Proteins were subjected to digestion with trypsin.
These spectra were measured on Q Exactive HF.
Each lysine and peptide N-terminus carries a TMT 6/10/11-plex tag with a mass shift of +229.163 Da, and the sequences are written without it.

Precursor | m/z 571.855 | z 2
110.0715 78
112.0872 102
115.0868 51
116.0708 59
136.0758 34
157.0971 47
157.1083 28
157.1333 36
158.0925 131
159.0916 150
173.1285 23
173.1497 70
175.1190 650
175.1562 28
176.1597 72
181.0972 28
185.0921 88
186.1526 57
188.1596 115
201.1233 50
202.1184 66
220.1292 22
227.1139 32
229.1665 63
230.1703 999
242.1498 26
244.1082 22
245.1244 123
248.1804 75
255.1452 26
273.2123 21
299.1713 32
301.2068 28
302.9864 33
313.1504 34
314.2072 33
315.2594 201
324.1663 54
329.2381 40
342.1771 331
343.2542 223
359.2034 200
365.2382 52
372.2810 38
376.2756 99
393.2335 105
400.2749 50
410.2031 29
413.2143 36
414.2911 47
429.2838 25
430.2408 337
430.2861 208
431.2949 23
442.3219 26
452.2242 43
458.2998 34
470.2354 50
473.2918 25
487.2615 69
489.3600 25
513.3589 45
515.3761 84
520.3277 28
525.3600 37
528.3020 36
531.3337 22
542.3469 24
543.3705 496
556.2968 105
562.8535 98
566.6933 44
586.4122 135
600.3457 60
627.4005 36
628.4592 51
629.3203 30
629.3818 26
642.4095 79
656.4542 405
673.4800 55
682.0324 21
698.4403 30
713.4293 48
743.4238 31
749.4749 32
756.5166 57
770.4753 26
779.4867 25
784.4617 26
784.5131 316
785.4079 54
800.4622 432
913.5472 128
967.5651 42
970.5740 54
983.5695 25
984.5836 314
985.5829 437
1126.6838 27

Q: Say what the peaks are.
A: 175.1190 [y1], 359.2034 [y3], 487.2615 [y4], 600.3457 [y5], 713.4293 [y6], 800.4622 [y7], 343.2542 [b1], 430.2861 [b2], 543.3705 [b3], 656.4542 [b4], 784.5131 [b5], 157.1083 [y1-H2O], 158.0925 [y1-NH3], 245.1244 [y2-NH3], 342.1771 [y3-NH3], 470.2354 [y4-NH3], 525.3600 [b3-H2O], 315.2594 [a1], 515.3761 [a3], 628.4592 [a4], 756.5166 [a5], 562.8535 [precursor-H2O++], 157.0971 [internal-PS-CO], 173.1285 [internal-SL-CO], 185.0921 [internal-PS], 201.1233 [internal-SL], 242.1498 [internal-IQ], 313.1504 [internal-QPS], 314.2072 [internal-SLI], 112.0872 [R-NH3 immonium], 230.1703 [whole tag], 431.2949 [b2 M+1]

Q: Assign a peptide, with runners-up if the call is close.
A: LSLIQPSR, probability 99%